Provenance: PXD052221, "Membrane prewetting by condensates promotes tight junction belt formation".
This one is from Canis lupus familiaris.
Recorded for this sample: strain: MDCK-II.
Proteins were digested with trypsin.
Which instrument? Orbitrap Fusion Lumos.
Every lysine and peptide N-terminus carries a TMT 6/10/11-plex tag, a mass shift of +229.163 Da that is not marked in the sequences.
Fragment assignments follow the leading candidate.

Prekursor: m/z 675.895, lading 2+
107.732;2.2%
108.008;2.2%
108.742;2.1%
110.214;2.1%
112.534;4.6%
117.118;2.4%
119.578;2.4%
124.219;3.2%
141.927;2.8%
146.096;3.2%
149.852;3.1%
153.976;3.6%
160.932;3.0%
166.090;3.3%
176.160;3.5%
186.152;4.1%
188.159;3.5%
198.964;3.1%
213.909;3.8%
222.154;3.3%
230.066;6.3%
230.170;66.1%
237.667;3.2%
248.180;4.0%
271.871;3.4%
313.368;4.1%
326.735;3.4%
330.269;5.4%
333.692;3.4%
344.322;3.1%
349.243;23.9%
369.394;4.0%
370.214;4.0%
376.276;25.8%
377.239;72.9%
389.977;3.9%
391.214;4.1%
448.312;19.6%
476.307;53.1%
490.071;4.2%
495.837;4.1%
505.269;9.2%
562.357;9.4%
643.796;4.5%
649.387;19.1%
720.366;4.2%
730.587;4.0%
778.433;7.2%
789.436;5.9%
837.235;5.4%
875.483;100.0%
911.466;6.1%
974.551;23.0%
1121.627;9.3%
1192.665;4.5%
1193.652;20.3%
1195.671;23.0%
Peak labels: 376.276 y1 +K, 562.357 y2 +W, 649.387 y3 +S, 778.433 y4 +E, 875.483 y5 +P, 974.551 y6 +V, 377.239 b1 +F, 476.307 b2 +V, 789.436 b5 +PES, 349.243 a1, 448.312 a2, 230.170 intact tag
Hits:
1) FVPESWK 0.99
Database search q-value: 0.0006; Organism: Canis lupus; Stretches of unproven order: none